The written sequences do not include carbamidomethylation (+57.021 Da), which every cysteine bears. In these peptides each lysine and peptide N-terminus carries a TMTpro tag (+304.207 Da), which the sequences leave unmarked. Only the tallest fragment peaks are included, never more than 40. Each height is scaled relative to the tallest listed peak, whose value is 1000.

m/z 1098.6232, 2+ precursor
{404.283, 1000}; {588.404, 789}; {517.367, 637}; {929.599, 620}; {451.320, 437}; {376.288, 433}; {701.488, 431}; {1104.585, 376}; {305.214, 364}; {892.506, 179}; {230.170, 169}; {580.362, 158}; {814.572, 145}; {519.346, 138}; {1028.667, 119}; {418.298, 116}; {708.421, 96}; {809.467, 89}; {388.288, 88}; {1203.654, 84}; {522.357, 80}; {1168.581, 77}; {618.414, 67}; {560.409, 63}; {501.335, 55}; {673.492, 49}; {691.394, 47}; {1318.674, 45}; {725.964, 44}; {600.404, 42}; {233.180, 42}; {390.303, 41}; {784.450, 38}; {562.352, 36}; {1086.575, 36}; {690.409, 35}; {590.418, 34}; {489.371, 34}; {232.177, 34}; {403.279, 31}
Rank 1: VLALLDVPDM[+15.9949]TQEK
Confidence: 0.99
Other contenders: n/a
Theoretical neutral mass: 2195.2369 Da; Explained intensity: 86%; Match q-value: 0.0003; From protein: Golgi-resident adenosine 3',5'-bisphosphate 3'-phosphatase (Bpnt2, D4AD37); Protein positions: 271-284; Protein's organism: Rattus norvegicus; Observed mass: 2195.232 Da; Stretches of unproven order: P8-M10
Peak labels:
m/z 305.21: intact tag
m/z 376.29: a1
m/z 404.28: b1
m/z 451.32: y1
m/z 489.37: a2
m/z 517.37: b2
m/z 560.41: a3
m/z 562.35: y2-H2O
m/z 580.36: y2
m/z 588.40: b3
m/z 673.49: a4
m/z 690.41: y3-H2O
m/z 691.39: y3-NH3
m/z 701.49: b4
m/z 708.42: y3
m/z 809.47: y4
m/z 814.57: b5
m/z 892.51: y5-CH4SO
m/z 929.60: b6
m/z 1028.67: b7
m/z 1104.59: y7-CH4SO
m/z 1168.58: y7
m/z 1203.65: y8-CH4SO
m/z 1318.67: y9-CH4SO

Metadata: Derived from Rattus norvegicus. Digestion of the proteins employed trypsin. MS instrument: Orbitrap Fusion | fragmentation: HCD.